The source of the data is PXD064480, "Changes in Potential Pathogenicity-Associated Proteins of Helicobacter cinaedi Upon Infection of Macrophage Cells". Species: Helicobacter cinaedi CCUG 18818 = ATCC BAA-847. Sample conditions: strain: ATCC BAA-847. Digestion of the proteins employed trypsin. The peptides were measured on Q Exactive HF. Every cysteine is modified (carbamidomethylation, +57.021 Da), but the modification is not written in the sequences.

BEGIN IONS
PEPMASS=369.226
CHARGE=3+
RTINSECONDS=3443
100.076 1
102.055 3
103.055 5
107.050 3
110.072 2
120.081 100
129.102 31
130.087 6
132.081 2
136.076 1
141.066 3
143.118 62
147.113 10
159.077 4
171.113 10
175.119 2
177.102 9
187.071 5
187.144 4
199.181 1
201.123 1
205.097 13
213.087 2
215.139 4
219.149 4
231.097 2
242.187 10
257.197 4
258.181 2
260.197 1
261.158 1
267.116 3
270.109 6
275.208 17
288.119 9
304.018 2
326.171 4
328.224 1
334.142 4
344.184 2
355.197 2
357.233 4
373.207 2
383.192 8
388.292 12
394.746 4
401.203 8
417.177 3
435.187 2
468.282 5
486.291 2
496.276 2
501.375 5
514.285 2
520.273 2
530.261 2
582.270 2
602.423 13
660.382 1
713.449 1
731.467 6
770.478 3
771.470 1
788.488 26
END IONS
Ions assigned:
* 147.113 = y(1)
* 275.208 = y(2)
* 388.292 = y(3)
* 501.375 = y(4)
* 602.423 = y(5)
* 731.467 = y(6)
* 788.488 = y(7)
* 394.746 = y(7)++
* 468.282 = y(8)++
* 171.113 = b(2)
* 129.102 = y(1)-H2O
* 130.087 = y(1)-NH3
* 257.197 = y(2)-H2O
* 258.181 = y(2)-NH3
* 713.449 = y(6)-H2O
* 357.233 = y(6)-H2O++
* 770.478 = y(7)-H2O
* 143.118 = a(2)
* 159.077 = internal-GE-CO
* 177.102 = internal-FG-CO
* 187.071 = internal-GE
* 187.144 = internal-TI-CO
* 205.097 = internal-FG
* 213.087 = internal-ET-H2O
* 215.139 = internal-TI
* 231.097 = internal-ET
* 242.187 = internal-IK
* 270.109 = internal-GET-H2O
* 288.119 = internal-GET
* 326.171 = internal-ETI-H2O
* 328.224 = internal-TII
* 334.142 = internal-FGE
* 344.184 = internal-ETI
* 401.203 = internal-GETI
* 435.187 = internal-FGET
* 102.055 = E immonium
* 120.081 = F immonium
ID: AVFGETIIKK - 0.99
Modifications: none
Calculated monoisotopic mass: 1104.6543 Da
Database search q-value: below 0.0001
Taxon: Helicobacter cinaedi
Precursor neutral mass: 1104.656 Da